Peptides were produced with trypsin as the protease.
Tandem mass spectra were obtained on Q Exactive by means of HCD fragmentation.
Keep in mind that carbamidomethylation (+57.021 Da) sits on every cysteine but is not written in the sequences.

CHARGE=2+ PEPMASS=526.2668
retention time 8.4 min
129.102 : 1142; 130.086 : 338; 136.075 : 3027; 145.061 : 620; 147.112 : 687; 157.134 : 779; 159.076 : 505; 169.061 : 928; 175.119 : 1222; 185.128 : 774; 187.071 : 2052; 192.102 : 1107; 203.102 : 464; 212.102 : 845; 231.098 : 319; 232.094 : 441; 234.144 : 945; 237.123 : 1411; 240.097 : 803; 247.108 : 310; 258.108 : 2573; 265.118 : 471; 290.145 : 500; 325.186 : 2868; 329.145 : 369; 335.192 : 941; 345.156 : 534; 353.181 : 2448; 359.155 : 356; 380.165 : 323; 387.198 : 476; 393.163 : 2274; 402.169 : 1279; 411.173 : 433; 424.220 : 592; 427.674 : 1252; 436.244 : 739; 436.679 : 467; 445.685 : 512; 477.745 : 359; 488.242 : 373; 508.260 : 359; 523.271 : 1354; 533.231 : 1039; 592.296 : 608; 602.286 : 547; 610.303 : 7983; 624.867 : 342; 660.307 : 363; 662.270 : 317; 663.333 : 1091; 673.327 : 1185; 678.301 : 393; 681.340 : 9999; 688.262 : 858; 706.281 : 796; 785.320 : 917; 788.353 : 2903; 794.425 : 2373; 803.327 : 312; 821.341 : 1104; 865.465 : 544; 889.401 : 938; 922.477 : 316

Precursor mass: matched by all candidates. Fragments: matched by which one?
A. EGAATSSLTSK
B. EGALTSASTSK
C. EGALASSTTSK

EGALASSTTSK (C).

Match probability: 0.99
Assigned peaks:
y7 681.340
y6 610.303
b3 258.108
b4-H2O 353.181
y8 794.425
b2 187.071
y5 523.271
y1-H2O 129.102
y7-H2O 663.333
y2 234.144
y3 335.192
b2-H2O 169.061
b3-H2O 240.097
int. AL-CO 157.134
int. AL 185.128
y4 436.244
y1 147.112
y6-H2O 592.296
b5-H2O 424.220
y9 865.465
a2 159.076
int. TT 203.102
y1-NH3 130.086
y10 922.477